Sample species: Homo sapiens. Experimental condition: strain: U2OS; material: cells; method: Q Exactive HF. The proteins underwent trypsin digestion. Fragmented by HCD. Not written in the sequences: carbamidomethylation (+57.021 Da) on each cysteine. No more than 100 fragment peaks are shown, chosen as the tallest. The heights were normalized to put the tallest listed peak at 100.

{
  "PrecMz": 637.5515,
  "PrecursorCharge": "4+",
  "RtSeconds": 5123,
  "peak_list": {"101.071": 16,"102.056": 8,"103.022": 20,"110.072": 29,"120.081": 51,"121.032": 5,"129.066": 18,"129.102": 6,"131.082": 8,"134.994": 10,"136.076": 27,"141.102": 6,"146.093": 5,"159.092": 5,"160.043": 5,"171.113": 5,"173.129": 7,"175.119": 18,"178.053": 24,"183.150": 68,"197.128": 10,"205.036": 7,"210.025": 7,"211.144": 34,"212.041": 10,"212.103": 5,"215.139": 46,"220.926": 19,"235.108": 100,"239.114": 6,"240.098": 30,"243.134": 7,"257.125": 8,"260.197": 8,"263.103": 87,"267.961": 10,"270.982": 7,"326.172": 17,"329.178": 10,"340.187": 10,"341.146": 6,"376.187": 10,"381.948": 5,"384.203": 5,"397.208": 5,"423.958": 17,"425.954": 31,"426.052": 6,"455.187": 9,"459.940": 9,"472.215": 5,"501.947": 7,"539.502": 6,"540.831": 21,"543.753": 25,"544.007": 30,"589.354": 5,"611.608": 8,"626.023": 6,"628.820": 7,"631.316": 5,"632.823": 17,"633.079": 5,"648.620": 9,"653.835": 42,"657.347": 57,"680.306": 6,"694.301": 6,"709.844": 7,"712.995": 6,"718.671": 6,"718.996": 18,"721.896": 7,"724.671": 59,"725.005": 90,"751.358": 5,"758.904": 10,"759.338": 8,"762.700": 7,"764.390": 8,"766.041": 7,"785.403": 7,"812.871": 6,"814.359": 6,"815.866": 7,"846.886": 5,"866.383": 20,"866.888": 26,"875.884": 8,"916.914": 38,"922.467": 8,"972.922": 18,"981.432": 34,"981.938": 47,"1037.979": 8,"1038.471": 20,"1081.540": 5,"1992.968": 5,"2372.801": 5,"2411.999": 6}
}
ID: DFLPLETTN[Deamidated]NNNNHHQPGAWAR (confidence 0.25); else DFLPLETTNN[Deamidated]NNNHHQPGAWAR (confidence 0.20); else DFLPLETTNNNNN[Deamidated]HHQPGAWAR (confidence 0.20); else DFLPLETTNNNN[Deamidated]NHHQPGAWAR (confidence 0.15); else another sequence or form (confidence 0.20)
The doubt is over which residue is modified.
Organism: Homo sapiens
Annotated peaks, taking the likeliest candidate: {"a2+": 235.108, "y19+++ isotope": 725.005, "b2+": 263.103, "y19+++": 724.671, "y6+": 657.347, "immonium F": 120.081, "y17++ isotope": 981.938, "y16++": 916.914, "y17++": 981.432, "y19++++ isotope": 544.007, "immonium H": 110.072, "y15++ isotope": 866.888, "y19++++": 543.753, "y15++": 866.383, "y1+": 175.119, "y17-NH3++": 972.922, "immonium Q": 101.071, "b3+": 376.187, "int PLE": 340.187, "y6++": 329.178, "y18++": 1037.979, "y8+": 922.467, "immonium E": 102.056, "y16+++": 611.608, "y7+": 785.403, "y14++": 815.866, "immonium W": 159.092}